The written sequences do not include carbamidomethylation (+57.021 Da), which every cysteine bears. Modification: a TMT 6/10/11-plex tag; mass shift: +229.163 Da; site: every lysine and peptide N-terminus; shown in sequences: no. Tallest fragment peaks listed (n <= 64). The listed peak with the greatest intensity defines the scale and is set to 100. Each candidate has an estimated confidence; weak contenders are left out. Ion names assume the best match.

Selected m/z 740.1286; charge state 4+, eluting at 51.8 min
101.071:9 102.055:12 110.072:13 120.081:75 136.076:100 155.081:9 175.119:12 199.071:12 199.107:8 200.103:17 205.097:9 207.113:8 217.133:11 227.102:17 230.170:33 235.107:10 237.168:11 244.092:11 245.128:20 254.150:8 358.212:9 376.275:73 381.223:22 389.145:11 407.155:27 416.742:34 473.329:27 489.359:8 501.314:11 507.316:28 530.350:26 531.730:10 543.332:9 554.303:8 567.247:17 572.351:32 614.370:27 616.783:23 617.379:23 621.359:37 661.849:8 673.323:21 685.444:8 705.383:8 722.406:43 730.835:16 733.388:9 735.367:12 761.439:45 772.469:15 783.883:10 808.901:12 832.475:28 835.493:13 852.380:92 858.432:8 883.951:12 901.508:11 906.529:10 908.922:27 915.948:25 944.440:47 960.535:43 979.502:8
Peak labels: {"F immonium": 120.081, "intact tag": 230.170, "y5": 572.351, "a3": 530.350, "b14++": 915.948, "y7": 772.469, "H immonium": 110.072, "y1": 175.119, "b12++": 808.901, "b11++": 735.367, "E immonium": 102.055, "y8": 901.508, "y4": 501.314, "b10++": 661.849, "b13++": 858.432}
Possible peptides:
  TLNIN[+0.9840]GVEHNM[+15.9949]FVDPEESLANVLR, likely, 70%
  TLN[+0.9840]INGVEHNM[+15.9949]FVDPEESLANVLR, unlikely, 10%
  TLNINGVEHN[+0.9840]M[+15.9949]FVDPEESLANVLR, unlikely, 10%
These differ only in where the modification sits.
Precursor neutral mass: 2956.485 Da

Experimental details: The biological material was derived from Oceanidesulfovibrio marinus. Sample details: run type: fraction series; strain: CS1; material: cells. Peptides were generated by digestion with trypsin. Spectra from Q Exactive Plus, fragmentation method HCD.